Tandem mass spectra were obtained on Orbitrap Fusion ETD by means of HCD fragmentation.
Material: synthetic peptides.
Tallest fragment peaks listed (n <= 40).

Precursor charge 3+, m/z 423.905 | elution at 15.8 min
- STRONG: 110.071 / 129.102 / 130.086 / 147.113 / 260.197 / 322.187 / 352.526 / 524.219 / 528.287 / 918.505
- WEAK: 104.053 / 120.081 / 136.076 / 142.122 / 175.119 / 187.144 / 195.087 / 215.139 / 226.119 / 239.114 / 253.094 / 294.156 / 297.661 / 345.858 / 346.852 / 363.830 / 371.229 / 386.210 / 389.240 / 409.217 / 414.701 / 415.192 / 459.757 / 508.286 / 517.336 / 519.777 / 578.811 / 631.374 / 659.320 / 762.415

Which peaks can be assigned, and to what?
{"y1 +K": 147.11, "y2 +L": 260.20, "y3 +E": 389.24, "y4 +K": 517.34, "y5 +N": 631.37, "y6 +M": 762.42, "y8 +GV": 918.51, "y8^2": 459.76, "y9^2 +H": 528.29, "y9^3": 352.53, "y10^2 +T": 578.81, "y10^3": 386.21, "b2 +LT": 215.14, "b4 +HG": 409.22, "b5 +V": 508.29, "y1-H2O": 129.10, "y1-NH3": 130.09, "y3-H2O": 371.23, "y9-NH3^2": 519.78, "a2": 187.14, "internal HG": 195.09, "internal TH": 239.11, "internal HGV": 294.16, "Imm-M": 104.05, "Imm-H": 110.07}

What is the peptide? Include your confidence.
LTHGVMNKELK
Estimated confidence: secure, 99%
Alternatives: none in contention